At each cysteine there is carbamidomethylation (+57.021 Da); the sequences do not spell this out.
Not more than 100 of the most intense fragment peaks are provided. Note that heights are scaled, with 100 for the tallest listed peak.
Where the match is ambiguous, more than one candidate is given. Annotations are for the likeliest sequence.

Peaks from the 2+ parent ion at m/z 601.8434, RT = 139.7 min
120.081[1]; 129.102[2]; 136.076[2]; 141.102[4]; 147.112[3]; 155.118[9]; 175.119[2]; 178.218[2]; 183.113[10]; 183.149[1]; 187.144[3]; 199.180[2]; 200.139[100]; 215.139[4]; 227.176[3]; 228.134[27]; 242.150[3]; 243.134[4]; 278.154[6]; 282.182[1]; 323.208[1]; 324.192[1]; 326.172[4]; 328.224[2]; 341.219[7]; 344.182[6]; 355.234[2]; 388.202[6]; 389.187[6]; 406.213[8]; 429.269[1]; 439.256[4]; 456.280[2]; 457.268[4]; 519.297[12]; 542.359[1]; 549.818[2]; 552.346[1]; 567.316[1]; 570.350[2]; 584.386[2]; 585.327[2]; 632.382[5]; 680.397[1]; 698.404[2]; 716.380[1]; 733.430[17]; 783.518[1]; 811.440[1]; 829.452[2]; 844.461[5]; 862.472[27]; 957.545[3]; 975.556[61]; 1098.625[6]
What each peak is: y1 +K = 147.112, y2 +M = 278.154, y3 +Q = 406.213, y4 +L = 519.297, y5 +L = 632.382, y6 +T = 733.430, y7 +E = 862.472, y8 +L = 975.556, b2 +NI = 228.134, b3 +L = 341.219, y1-H2O = 129.102, y3-H2O = 388.202, y3-NH3 = 389.187, y7-H2O = 844.461, y8-H2O = 957.545, b3-H2O = 323.208, b3-NH3 = 324.192, a2 = 200.139, int(TL-CO) = 187.144, int(IL-CO) = 199.180, int(TL) = 215.139, int(IL) = 227.176, int(LQ) = 242.150, int(LE) = 243.134, int(LET-H2O) = 326.172, int(TLL) = 328.224, int(LET) = 344.182, int(LLQ) = 355.234, int(TLLQ) = 456.280, int(ILET) = 457.268
Interpretation: NILETLLQMK (99%)
Modified residues: none; Monoisotopic mass: 1201.6740 Da; Bond coverage: 8 of 9; From protein: Small ribosomal subunit protein mS35 (MRPS35, P82673); Organism: Homo sapiens; Observed mass: 1201.672 Da; Residues whose order the peaks leave open: N1-I2

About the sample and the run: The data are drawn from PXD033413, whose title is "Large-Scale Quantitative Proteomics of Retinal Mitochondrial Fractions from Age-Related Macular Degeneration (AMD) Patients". Organism(s): Homo sapiens. Protease used: trypsin. MS/MS acquired on Orbitrap Fusion Lumos.